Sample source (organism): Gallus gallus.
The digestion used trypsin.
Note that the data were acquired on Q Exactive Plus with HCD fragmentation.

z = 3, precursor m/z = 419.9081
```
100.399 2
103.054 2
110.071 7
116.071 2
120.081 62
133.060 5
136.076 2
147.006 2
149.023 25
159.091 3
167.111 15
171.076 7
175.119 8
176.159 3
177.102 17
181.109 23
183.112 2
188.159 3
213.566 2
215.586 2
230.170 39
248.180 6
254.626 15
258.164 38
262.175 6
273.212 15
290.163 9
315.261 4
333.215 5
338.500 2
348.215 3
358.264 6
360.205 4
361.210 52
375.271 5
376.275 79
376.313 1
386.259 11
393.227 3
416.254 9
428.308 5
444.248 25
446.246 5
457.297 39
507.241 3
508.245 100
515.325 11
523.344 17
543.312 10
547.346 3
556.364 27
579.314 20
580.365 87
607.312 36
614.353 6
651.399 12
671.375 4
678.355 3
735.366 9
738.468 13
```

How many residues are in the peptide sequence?
Residues: 7.

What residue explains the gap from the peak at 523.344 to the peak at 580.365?
The peaks are 57.021 apart, matching glycine (G) with residue mass 57.021.

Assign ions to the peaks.
120.081 imm. F
230.170 cleaved tag
262.175 y2++
333.215 a1
358.264 y1-H2O
361.210 b1
376.275 y1
444.248 b2-CH4SO
508.245 b2
523.344 y2
543.312 b3-CH4SO
579.314 a3
580.365 y3
607.312 b3
614.353 b4-CH4SO
651.399 y4
671.375 b5-CH4SO
678.355 b4
735.366 b5

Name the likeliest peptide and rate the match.
(+229.16)-MM(+15.99)VAGFK(+229.16) (near certain, 99%)

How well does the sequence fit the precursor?
Expected m/z 419.9082; deviation -0.2 ppm.